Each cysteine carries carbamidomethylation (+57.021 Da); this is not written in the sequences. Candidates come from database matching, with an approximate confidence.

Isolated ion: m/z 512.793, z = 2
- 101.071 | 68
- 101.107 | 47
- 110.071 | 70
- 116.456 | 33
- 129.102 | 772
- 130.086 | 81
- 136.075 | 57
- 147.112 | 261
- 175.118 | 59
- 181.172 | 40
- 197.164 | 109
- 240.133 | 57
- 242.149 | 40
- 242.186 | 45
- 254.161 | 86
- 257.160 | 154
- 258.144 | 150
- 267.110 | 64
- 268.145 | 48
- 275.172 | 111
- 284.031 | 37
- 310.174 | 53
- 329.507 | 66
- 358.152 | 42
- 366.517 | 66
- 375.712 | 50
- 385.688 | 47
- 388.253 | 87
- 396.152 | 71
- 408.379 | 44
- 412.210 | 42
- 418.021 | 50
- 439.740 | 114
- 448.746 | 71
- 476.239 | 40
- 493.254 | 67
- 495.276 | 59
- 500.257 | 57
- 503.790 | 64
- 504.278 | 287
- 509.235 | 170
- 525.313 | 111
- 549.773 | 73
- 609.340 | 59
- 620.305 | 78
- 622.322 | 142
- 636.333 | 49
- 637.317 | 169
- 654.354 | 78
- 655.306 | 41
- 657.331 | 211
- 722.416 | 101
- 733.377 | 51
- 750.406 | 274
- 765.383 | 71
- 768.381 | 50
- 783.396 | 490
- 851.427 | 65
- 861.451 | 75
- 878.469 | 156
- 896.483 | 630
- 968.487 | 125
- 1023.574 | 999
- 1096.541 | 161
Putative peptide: KLEEHLQK
Match confidence: 99%
Mods: none
Molecular formula: C45H77N13O14
Explained intensity: 60%
Bonds covered: 7 of 7
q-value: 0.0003
Measured neutral mass: 1023.571 Da
Residues the ladder does not order: none
Interpreted peaks: y1-H2O 129.102; y7 896.483; y6 783.396; p-NH3^2 504.278; b6 750.406; y1 147.112; LEEH internal 509.235; b7 878.469; y2-H2O 257.160; y2-NH3 258.144; b7^2 439.740; y2 275.172; y4 525.313; a6 722.416; y3 388.253; y1-NH3 130.086; y5 654.354; b5-NH3 620.305; b7-NH3 861.451; y6-H2O 765.383; y7^2 448.746; EEH internal 396.152; immonium H 110.071; immonium Q 101.071; p-H2O^2 503.790; EH internal 267.110; b6-NH3 733.377; b6^2 375.712; a1 101.107; b2 242.186; LQ internal 242.149

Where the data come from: Experimental condition: material: cells. Digestion protease: trypsin. Analysis was carried out on Orbitrap Fusion Lumos.